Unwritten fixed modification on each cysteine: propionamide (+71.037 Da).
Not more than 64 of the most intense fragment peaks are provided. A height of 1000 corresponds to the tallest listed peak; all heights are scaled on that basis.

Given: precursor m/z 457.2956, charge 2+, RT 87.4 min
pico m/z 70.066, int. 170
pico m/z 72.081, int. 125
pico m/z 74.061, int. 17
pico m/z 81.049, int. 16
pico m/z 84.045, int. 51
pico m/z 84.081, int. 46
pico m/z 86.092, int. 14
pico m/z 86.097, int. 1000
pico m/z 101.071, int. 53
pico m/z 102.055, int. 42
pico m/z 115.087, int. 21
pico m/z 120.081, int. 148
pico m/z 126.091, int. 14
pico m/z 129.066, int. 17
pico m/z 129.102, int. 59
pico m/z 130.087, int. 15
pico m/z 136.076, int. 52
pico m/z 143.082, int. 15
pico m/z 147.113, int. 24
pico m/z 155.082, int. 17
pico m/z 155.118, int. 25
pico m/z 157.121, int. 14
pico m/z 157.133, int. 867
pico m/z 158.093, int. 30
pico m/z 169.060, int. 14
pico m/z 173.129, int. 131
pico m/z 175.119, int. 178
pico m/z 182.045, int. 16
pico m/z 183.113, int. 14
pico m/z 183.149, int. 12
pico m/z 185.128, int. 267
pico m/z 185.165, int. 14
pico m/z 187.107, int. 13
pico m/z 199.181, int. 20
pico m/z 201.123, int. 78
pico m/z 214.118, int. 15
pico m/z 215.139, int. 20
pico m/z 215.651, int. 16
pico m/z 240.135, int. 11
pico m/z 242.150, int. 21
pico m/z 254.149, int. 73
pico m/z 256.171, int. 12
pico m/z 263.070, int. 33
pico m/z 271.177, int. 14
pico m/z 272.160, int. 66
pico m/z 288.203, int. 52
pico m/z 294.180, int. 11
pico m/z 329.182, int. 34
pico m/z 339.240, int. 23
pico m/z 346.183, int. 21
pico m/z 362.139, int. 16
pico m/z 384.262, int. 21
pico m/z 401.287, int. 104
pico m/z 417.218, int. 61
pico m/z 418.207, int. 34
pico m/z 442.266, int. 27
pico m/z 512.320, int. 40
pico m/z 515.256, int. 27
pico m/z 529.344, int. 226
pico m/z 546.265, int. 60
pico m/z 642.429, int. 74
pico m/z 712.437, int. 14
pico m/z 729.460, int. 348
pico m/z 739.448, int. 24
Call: ALSLQLIR, 0.99
PTMs: none
Chemical formula: C41H76N12O11
Precursor error: +1.1 ppm
Share of listed intensity explained: 74%
Cleavages seen: 6 of 7
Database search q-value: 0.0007
Precursor neutral mass: 912.577 Da
Stretches of unproven order: A1-L2
Assigned peaks: 86.097 [Imm-L/I] | 157.133 [a(2)] | 729.460 [y(6)] | 185.128 [b(2)] | 529.344 [y(4)] | 175.119 [y(1)] | 173.129 [internal LS-CO] | 401.287 [y(3)] | 201.123 [internal LS] | 642.429 [y(5)] | 254.149 [b(3)-H2O] | 272.160 [b(3)] | 101.071 [Imm-Q] | 288.203 [y(2)] | 84.045 [Imm-Q-NH3] | 512.320 [y(4)-NH3] | 329.182 [internal SLQ] | 158.093 [y(1)-NH3] | 442.266 [internal LSLQ] | 384.262 [y(3)-NH3] | 242.150 [internal LQ] | 712.437 [y(6)-NH3] | 271.177 [y(2)-NH3] | 183.113 [internal LS-H2O]

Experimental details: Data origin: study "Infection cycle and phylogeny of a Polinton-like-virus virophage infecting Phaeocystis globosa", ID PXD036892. Conditions of this sample: method: Q Exactive HF. enzyme=trypsin. Precursors were fragmented using HCD.